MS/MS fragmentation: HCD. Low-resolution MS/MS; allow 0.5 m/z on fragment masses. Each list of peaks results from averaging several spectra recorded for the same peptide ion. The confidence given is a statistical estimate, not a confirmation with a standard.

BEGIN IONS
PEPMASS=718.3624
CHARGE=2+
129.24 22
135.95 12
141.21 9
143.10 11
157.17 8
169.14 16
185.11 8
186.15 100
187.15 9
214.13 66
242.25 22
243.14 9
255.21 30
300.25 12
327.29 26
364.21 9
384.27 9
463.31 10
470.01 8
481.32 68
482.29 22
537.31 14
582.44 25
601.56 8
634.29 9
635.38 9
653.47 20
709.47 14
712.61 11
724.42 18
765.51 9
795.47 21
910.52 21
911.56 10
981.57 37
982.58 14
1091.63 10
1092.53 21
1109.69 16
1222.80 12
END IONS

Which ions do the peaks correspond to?
255.21 is y2 +HV | 384.27 is y3 +E | 481.32 is y4 +P | 582.44 is y5 +T | 653.47 is y6 +A | 724.42 is y7 +A | 795.47 is y8 +A | 910.52 is y9 +D | 981.57 is y10 +A | 1109.69 is y11 +Q | 1222.80 is y12 +I | 214.13 is b2 +NV | 327.29 is b3 +I | 463.31 is y4-H2O | 635.38 is y6-H2O | 1091.63 is y11-H2O | 765.51 is b8-H2O | 186.15 is a2 | 709.47 is parent-H2O^2 | 482.29 is y4 13C | 911.56 is y9 13C | 982.58 is y10 13C

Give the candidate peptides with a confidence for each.
NVIQADAAATPEHV (confidence 99%)

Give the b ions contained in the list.
b2 and b3.

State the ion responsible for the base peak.
What appears at m/z 186.15 is a2, namely the first 2 residues (NV), charge 1+, minus CO.

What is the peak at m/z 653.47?
That's y6 at m/z 653.47, in other words the last 6 residues (ATPEHV), charge 1+.

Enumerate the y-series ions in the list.
y2, y3, y4, y5, y6, y7, y8, y9, y10, y11 and y12.